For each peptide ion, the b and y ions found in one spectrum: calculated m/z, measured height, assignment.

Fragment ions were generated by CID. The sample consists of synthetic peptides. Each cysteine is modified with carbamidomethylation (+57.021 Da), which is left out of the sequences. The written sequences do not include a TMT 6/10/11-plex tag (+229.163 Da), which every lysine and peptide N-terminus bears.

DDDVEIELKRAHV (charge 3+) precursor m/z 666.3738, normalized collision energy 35
255.145:5 = y2
326.182:3 = y3
345.197:25 = b1
420.274:2 = y5++
460.224:35 = b2
476.816:22 = y6++
482.283:7 = y4
541.338:7 = y7++
575.251:78 = b3
597.880:85 = y8++
674.319:10 = b4
711.935:100 = y10++
758.419:17 = b9++
769.449:43 = y11++
803.362:55 = b5
826.962:33 = y12++
836.470:10 = b10++
839.541:5 = y5
871.988:20 = b11++
916.446:7 = b6
952.625:3 = y6
1045.489:17 = b7
1081.668:2 = y7
1158.573:3 = b8

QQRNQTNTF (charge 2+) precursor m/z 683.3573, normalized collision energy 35
267.134:8 = y2
358.229:24 = b1
378.719:16 = b4++
440.717:4 = y7++
442.749:24 = b5++
482.225:4 = y4
486.287:20 = b2
493.272:12 = b6++
504.746:4 = y8++
550.294:98 = b7++
600.818:100 = b8++
610.283:80 = y5
642.388:28 = b3
724.326:4 = y6
756.431:8 = b4
880.427:18 = y7
884.490:12 = b5
985.538:8 = b6
1008.486:16 = y8
1099.581:10 = b7

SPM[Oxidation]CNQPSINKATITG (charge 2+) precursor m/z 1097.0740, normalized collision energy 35
816.932:10 = y13++
819.514:10 = y6
835.364:10 = b5
866.450:20 = b11++
901.968:50 = b12++
933.557:30 = y7
938.977:50 = y15++
952.492:70 = b13++
963.423:50 = b6
1009.034:100 = b14++
1059.558:60 = b15++
1060.475:30 = b7
1230.725:60 = y10
1260.591:20 = b9

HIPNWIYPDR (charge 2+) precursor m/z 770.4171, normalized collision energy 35
367.229:39 = b1
387.199:7 = y3
425.216:2 = y6++
439.248:3 = b5++
480.313:38 = b2
495.790:1 = b6++
530.764:2 = y8++
550.262:5 = y4
577.366:5 = b3
625.848:1 = b8++
663.346:4 = y5
683.361:1 = b9++
691.409:6 = b4
849.425:4 = y6
877.488:6 = b5
963.468:4 = y7
990.572:10 = b6
1060.521:100 = y8
1153.636:11 = b7
1173.605:20 = y9
1365.715:13 = b9

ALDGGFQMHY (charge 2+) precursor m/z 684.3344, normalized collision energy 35
301.207:9 = b1
319.140:13 = y2
414.291:6 = b2
450.181:5 = y3
529.318:46 = b3
578.239:2 = y4
586.340:3 = b4
593.797:100 = b9++
643.361:17 = b5
725.308:2 = y5
782.329:1 = y6
790.430:5 = b6
839.350:33 = y7
918.488:23 = b7
954.377:5 = y8
1049.529:56 = b8
1067.462:2 = y9

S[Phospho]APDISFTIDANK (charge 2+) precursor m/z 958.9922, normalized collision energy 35
376.276:15 = y1
397.169:18 = b1
468.206:8 = b2
490.319:12 = y2
561.356:100 = y3
562.811:16 = y8++
676.383:30 = y4
680.285:54 = b4
725.393:2 = y11++
760.912:2 = y12++
789.467:14 = y5
793.369:31 = b5
880.401:7 = b6
890.514:28 = y6
1027.470:2 = b7
1037.583:21 = y7
1124.615:45 = y8
1128.518:1 = b8
1237.699:79 = y9
1241.602:4 = b9
1352.726:3 = y10
1356.629:44 = b10
1427.666:3 = b11
1449.779:70 = y11
1520.816:32 = y12
1541.709:5 = b12

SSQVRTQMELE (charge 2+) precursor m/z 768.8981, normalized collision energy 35
261.145:3 = y2
317.202:2 = b1
394.235:4 = b5++
404.234:2 = b2
444.759:2 = b6++
508.788:19 = b7++
532.293:8 = b3
567.285:7 = y9++
574.308:8 = b8++
631.361:11 = b4
638.829:100 = b9++
649.286:7 = y5
695.372:69 = b10++
750.334:8 = y6
787.462:3 = b5
888.510:2 = b6
906.435:5 = y7
1005.503:4 = y8
1016.569:3 = b7
1133.562:3 = y9
1147.609:2 = b8
1220.594:6 = y10
1276.652:4 = b9

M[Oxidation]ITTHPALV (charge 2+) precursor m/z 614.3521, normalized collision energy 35
231.170:3 = y2
399.260:23 = y4
415.226:13 = b5++
463.752:5 = b6++
490.290:2 = b2
499.271:73 = b7++
536.319:2 = y5
555.813:100 = b8++
591.337:5 = b3
692.385:4 = b4
738.414:1 = y7
829.444:41 = b5

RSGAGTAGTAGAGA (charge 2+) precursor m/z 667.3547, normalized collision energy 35
275.135:1 = y4
346.172:2 = y5
386.271:3 = b1
415.738:3 = b7++
444.248:5 = b8++
447.220:1 = y6
473.303:8 = b2
494.772:27 = b9++
504.241:3 = y7
530.325:27 = b3
558.802:100 = b11++
575.278:2 = y8
594.320:85 = b12++
601.362:10 = b4
622.831:77 = b13++
676.326:1 = y9
759.431:3 = b6
830.468:7 = b7
861.406:1 = y12
887.490:5 = b8
948.438:1 = y13
988.537:4 = b9
1059.574:9 = b10
1116.596:4 = b11
1187.633:1 = b12

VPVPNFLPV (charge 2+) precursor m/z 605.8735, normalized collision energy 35
215.139:43 = y2
328.223:5 = y3
329.239:2 = b1
525.360:6 = b3
686.387:5 = y6
736.456:2 = b5
882.508:3 = y8
883.524:10 = b6
996.608:100 = b7